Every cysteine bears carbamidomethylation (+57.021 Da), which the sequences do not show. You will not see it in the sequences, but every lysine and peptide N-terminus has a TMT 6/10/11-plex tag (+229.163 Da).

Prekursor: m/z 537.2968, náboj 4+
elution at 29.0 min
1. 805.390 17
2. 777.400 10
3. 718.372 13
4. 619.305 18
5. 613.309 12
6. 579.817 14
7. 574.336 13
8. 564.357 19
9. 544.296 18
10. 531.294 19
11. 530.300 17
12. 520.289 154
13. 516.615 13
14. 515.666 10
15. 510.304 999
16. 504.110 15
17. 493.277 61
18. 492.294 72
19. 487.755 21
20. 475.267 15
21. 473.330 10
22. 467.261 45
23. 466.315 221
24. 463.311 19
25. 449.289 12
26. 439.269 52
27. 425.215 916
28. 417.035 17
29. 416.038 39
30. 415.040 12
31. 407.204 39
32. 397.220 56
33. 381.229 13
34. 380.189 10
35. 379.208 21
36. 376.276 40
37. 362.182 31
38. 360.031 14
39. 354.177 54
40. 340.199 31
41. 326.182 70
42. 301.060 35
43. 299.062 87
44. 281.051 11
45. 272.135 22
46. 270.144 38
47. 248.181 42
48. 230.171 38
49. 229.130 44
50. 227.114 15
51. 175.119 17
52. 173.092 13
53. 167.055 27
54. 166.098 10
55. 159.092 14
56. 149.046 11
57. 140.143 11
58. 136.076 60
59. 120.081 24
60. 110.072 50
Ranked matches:
1. LKTECGCQFTSK (high, 90%)
Molecular formula: C84[13C]12H159N20[15N]3O27S2
Precursor error: +2.3 ppm
Bond coverage: 5 of 11
Protein: Cullin-3 (Cul3, B5DF89)
Species: Rattus norvegicus
Observed mass: 2145.158 Da
Order not fixed by the main ion series: L1-G6, C7-Q8
Assigned peaks:
1. 805.390 17 = ?
2. 777.400 10 = ?
3. 718.372 13 = b8^2+
4. 619.305 18 = ?
5. 613.309 12 = ?
6. 579.817 14 = ?
7. 574.336 13 = b6^2+
8. 564.357 19 = y3
9. 544.296 18 = ?
10. 531.294 19 = ?
11. 530.300 17 = ?
12. 520.289 154 = ?
13. 516.615 13 = ?
14. 515.666 10 = ?
15. 510.304 999 = ?
16. 504.110 15 = ?
17. 493.277 61 = ?
18. 492.294 72 = ?
19. 487.755 21 = ?
20. 475.267 15 = ?
21. 473.330 10 = ?
22. 467.261 45 = ?
23. 466.315 221 = ?
24. 463.311 19 = y2
25. 449.289 12 = ?
26. 439.269 52 = ?
27. 425.215 916 = ?
28. 417.035 17 = ?
29. 416.038 39 = ?
30. 415.040 12 = ?
31. 407.204 39 = ?
32. 397.220 56 = ?
33. 381.229 13 = ?
34. 380.189 10 = ?
35. 379.208 21 = ?
36. 376.276 40 = y1
37. 362.182 31 = ?
38. 360.031 14 = ?
39. 354.177 54 = ?
40. 340.199 31 = ?
41. 326.182 70 = ?
42. 301.060 35 = ?
43. 299.062 87 = ?
44. 281.051 11 = ?
45. 272.135 22 = ?
46. 270.144 38 = ?
47. 248.181 42 = ?
48. 230.171 38 = intact tag
49. 229.130 44 = ?
50. 227.114 15 = ?
51. 175.119 17 = ?
52. 173.092 13 = ?
53. 167.055 27 = ?
54. 166.098 10 = ?
55. 159.092 14 = ?
56. 149.046 11 = ?
57. 140.143 11 = ?
58. 136.076 60 = ?
59. 120.081 24 = imm(F)
60. 110.072 50 = ?

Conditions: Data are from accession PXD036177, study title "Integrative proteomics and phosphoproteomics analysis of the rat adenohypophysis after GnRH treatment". The sample was sourced from Rattus norvegicus. Conditions of this sample: material: adenohypophysis; multiplexed conditions: negative control and GnRH (gonadorelin) treated. The digesting enzyme was trypsin. Fragmentation: HCD; instrument: Q Exactive HF.